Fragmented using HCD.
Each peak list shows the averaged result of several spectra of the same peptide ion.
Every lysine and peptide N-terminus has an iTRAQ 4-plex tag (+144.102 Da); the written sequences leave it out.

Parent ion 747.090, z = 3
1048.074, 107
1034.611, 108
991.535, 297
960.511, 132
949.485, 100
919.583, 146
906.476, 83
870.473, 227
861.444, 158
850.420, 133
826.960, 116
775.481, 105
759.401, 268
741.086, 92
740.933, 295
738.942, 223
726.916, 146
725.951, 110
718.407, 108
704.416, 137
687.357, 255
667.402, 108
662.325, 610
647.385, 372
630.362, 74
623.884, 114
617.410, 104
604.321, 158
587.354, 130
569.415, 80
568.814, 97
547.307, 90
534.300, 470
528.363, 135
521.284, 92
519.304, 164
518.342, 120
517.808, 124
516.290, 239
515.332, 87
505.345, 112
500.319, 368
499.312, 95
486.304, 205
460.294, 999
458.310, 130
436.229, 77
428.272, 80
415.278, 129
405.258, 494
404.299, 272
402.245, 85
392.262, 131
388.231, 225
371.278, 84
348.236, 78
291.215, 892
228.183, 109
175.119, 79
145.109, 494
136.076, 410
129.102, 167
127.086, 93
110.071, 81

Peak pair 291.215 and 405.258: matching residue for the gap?
Here the gap is 114.043, a match for asparagine (N) with its residue mass of 114.043.

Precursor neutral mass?
Applying (m/z − 1.00728) × 3 yields 2238.248 Da.

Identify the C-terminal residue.
Lysine, i.e. K.

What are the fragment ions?
145.109 is whole tag | 291.215 is y1 | 371.278 is b2 | 388.231 is y2-17 | 405.258 is y2 | 460.294 is y5(2+) | 500.319 is b3 | 515.332 is int. KIE | 516.290 is y3-18 | 517.808 is y6(2+) | 534.300 is y3 | 587.354 is b4 | 623.884 is y8(2+) | 630.362 is y4-17 | 647.385 is y4 | 667.402 is y9(2+) | 740.933 is y10(2+) | 741.086 is p-18(3+) | 759.401 is b6 | 826.960 is y12(2+) | 870.473 is y13(2+) | 906.476 is b7 | 919.583 is y5 | 991.535 is y15(2+) | 1034.611 is y6

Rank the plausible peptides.
IIESGDFSLVDKIENK (99%)

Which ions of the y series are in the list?
y1, y2, y3, y4, y5, y6, y8, y9, y10, y12, y13 and y15.